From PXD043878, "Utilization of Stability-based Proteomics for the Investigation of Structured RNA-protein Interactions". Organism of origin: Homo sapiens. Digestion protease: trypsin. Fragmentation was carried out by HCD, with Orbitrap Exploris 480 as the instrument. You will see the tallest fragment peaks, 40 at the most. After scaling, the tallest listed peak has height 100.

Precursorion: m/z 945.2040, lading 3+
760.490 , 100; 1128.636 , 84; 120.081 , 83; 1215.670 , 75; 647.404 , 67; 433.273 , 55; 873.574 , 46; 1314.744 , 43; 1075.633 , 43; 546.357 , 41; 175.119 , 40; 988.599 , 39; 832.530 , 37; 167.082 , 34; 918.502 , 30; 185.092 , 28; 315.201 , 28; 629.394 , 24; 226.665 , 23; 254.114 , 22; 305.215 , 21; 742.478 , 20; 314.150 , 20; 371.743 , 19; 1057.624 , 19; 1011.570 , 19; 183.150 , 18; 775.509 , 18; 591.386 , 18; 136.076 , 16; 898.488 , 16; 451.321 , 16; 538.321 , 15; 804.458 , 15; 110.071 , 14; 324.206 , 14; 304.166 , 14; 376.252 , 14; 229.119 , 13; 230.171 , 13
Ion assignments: 175.119 (y1 +R) | 804.458 (y8) | 918.502 (y9 +N) | 1128.636 (y11 +PL) | 1215.670 (y12 +S) | 1314.744 (y13 +V) | 433.273 (b1 +(+304.21)-Q) | 546.357 (b2 +I) | 647.404 (b3 +T) | 760.490 (b4 +I) | 873.574 (b5 +I) | 988.599 (b6 +D) | 1075.633 (b7 +S) | 629.394 (b3-H2O) | 742.478 (b4-H2O) | 1057.624 (b7-H2O) | 167.082 (int. SP-H2O) | 185.092 (int. SP) | 229.119 (int. ID) | 120.081 (imm(F)) | 305.215 (cleaved tag)
Sequences that fit: {"(+304.21)-QITIIDSPSFIVSPLNSSSALALR": "very high"}
Modifications: a TMTpro tag on the N-terminus | Calculated mass: 2832.5921 Da | Share of listed intensity explained: 72% | Bond coverage: 13 of 23 | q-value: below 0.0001 | Protein match: Guanine nucleotide-binding protein-like 3 (GNL3, Q9BVP2) | Residues: 300-323 | Species: Homo sapiens | Measured neutral mass: 2832.590 Da